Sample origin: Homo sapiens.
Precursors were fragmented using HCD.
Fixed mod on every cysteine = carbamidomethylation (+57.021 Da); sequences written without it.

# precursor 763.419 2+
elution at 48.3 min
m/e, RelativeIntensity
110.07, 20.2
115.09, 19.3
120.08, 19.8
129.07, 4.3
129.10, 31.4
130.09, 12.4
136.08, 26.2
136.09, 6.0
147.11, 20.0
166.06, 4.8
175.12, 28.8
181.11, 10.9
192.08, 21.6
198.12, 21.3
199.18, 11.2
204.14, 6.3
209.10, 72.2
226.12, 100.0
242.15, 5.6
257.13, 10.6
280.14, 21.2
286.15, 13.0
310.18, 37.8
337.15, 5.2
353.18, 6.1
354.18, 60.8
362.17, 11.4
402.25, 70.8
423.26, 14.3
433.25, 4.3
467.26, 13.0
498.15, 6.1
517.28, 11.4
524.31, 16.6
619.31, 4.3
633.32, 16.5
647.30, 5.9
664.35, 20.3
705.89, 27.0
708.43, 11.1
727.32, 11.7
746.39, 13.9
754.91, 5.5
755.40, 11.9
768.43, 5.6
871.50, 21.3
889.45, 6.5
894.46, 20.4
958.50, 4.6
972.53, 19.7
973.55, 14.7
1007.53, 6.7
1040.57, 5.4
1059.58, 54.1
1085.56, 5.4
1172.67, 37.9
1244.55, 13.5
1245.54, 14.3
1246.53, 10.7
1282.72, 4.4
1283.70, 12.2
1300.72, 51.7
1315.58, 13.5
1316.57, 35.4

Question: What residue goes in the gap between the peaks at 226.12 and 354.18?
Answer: A residue mass of 128.06, that of glutamine (Q), matches the observed gap of 128.06.

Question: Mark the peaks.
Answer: y_1 (147.11), y_2 (310.18), y_3 (423.26), y_4 (524.31), y_6 (708.43), y_7 (871.50), y_9 (1059.58), y_10 (1172.67), y_11 (1300.72), b_2 (226.12), b_3 (354.18), b_4 (467.26), b_8 (889.45), y_1-H2O (129.10), y_1-NH3 (130.09), y_11-NH3 (1283.70), y_12-H2O++ (705.89), b_3-NH3 (337.15), b_10-H2O (1085.56), a_2 (198.12), p-NH3++ (754.91), internal QL (242.15), internal QQ (257.13), immonium Y (136.08)

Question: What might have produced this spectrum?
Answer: PQQLSTYALTLYK
How sure: very high

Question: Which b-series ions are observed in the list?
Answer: b2, b3, b4 and b8.

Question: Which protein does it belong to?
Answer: Rab-like protein 2A (RABL2A, Q9UBK7), residues 48 to 60 (other genes whose proteins hold it: 1).